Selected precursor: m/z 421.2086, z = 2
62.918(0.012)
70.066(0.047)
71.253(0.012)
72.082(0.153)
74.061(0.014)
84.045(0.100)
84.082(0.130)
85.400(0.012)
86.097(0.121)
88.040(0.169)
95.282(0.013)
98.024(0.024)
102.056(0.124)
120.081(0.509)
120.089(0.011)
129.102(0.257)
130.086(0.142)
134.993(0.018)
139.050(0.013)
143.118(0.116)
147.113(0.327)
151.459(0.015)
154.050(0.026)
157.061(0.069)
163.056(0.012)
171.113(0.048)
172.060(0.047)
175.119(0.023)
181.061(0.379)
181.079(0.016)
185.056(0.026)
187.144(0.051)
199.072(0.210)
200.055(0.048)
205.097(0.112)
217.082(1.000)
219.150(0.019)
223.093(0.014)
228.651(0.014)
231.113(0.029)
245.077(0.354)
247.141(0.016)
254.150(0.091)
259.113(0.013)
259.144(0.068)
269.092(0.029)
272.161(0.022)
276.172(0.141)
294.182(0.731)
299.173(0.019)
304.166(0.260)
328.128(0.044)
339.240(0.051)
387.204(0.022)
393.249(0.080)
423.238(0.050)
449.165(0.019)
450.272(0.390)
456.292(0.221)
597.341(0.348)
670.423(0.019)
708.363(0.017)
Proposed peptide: DEFGVFK
Probability: 0.99
Modifications: none
Formula: C40H56N8O12
Theoretical neutral mass: 840.4018 Da
Mass error: +1.0 ppm
Matched intensity: 72%
Taxon: Verticillium dahliae
Neutral mass: 840.403 Da
Assignments:
62.918(0.012) unknown
70.066(0.047) unknown
71.253(0.012) unknown
72.082(0.153) Imm-V
74.061(0.014) unknown
84.045(0.100) Imm-E-H2O
84.082(0.130) Imm-K-NH3
85.400(0.012) unknown
86.097(0.121) unknown
88.040(0.169) a1
95.282(0.013) unknown
98.024(0.024) unknown
102.056(0.124) Imm-E
120.081(0.509) Imm-F
120.089(0.011) unknown
129.102(0.257) y1-H2O
130.086(0.142) y1-NH3
134.993(0.018) unknown
139.050(0.013) unknown
143.118(0.116) unknown
147.113(0.327) y1
151.459(0.015) unknown
154.050(0.026) unknown
157.061(0.069) unknown
163.056(0.012) unknown
171.113(0.048) unknown
172.060(0.047) unknown
175.119(0.023) unknown
181.061(0.379) unknown
181.079(0.016) unknown
185.056(0.026) unknown
187.144(0.051) unknown
199.072(0.210) unknown
200.055(0.048) unknown
205.097(0.112) int. FG
217.082(1.000) a2
219.150(0.019) unknown
223.093(0.014) unknown
228.651(0.014) unknown
231.113(0.029) unknown
245.077(0.354) b2
247.141(0.016) unknown
254.150(0.091) unknown
259.113(0.013) unknown
259.144(0.068) unknown
269.092(0.029) unknown
272.161(0.022) unknown
276.172(0.141) y2-H2O
294.182(0.731) y2
299.173(0.019) y5++
304.166(0.260) int. FGV
328.128(0.044) unknown
339.240(0.051) unknown
387.204(0.022) unknown
393.249(0.080) y3
423.238(0.050) unknown
449.165(0.019) b4
450.272(0.390) y4
456.292(0.221) unknown
597.341(0.348) y5
670.423(0.019) unknown
708.363(0.017) unknown

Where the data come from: Source organism: Verticillium dahliae JR2. The study characterises the four velvet proteins of the plant-pathogenic fungus Verticillium dahliae (Vel1, Vel2, Vel3, Vos1) in development, secondary metabolism and tomato infection. For the proteomics part, GFP-tagged velvet proteins were affinity-purified from vegetative mycelium with GFP-Trap beads and compared with free GFP and wild-type controls to find interaction partners. The sample: strain: JR2; material: vegetative mycelium; medium: potato dextrose medium; time: 72 h growth; extract: GFP-Trap affinity pull-down eluate. Proteins were subjected to digestion with trypsin. Acquisition: HCD on Q Exactive HF.